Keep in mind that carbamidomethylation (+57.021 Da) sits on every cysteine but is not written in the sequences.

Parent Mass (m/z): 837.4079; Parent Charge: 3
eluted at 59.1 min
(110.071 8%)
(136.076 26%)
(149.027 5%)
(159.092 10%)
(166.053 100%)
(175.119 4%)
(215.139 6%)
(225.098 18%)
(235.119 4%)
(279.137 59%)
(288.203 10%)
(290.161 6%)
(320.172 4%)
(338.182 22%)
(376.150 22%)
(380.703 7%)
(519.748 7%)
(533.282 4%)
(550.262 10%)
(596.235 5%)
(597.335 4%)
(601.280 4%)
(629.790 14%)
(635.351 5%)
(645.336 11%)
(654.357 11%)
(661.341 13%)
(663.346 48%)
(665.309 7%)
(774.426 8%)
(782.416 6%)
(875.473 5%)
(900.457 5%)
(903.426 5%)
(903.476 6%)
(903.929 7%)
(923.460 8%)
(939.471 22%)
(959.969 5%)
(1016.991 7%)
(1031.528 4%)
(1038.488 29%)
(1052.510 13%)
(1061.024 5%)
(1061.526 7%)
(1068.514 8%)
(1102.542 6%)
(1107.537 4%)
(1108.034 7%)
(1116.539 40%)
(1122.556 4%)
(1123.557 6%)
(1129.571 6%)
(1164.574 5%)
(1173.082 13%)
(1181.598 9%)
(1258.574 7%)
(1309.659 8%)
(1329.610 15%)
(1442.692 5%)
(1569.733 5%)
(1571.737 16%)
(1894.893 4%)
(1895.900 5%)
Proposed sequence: HSLPDLPYDYGALEPHINAQIM(+15.99)
Posterior probability: 99%
Not ruled out: none in contention
Modifications: oxidation on M22
Chemical formula: C113H168N28O35S
Monoisotopic mass: 2509.1948 Da
Error: +2.8 ppm
Explained intensity: 84%
Bond coverage: 18 of 21
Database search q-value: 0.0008
Protein match: Superoxide dismutase [Mn], mitochondrial (SOD2, P04179)
Residues: 26-47
Observed mass: 2509.202 Da
Annotation: 166.05 y1, 279.14 y2, 663.35 b6, 1116.54 b20++, 1038.49 b9, 136.08 imm Y, 338.18 b3, 939.47 y8, 376.15 internal PYD, 225.10 b2, 1571.74 b14, 1329.61 b12, 629.79 b11++, 1173.08 b21++, 1052.51 b19++, 661.34 internal PHINAQ, 645.34 b6-H2O, 550.26 b5, 1181.60 y10, 1309.66 y12, 923.46 b8, 110.07 imm H, 1068.51 y9, 519.75 b9++, 1108.03 b20-NH3++, 380.70 b7++, 1258.57 b11, 903.93 b16++ M+1, 1016.99 b18++, 665.31 b12++, 215.14 y2-CH4SO, 1569.73 y14-H2O, 959.97 b17++, 875.47 y8-CH4SO, 903.43 b16++, 1442.69 b13, 635.35 a6, 1164.57 y10-NH3, 596.24 internal PYDYG, 320.17 b3-H2O, 601.28 b10++, 235.12 internal PH, 533.28 internal PHINA, 1107.54 b20-H2O++

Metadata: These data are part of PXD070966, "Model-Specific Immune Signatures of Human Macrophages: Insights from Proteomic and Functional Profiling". The sample originates from Homo sapiens. Recorded for this sample: material: PBMC-derived macrophages; treatment: IFN-gamma; dose: 10 ng/mL; time: 48 h; medium: RPMI-1640 with 5% human serum and M-CSF. Protease used: trypsin. How were the spectra acquired? On Orbitrap Exploris 480, using HCD.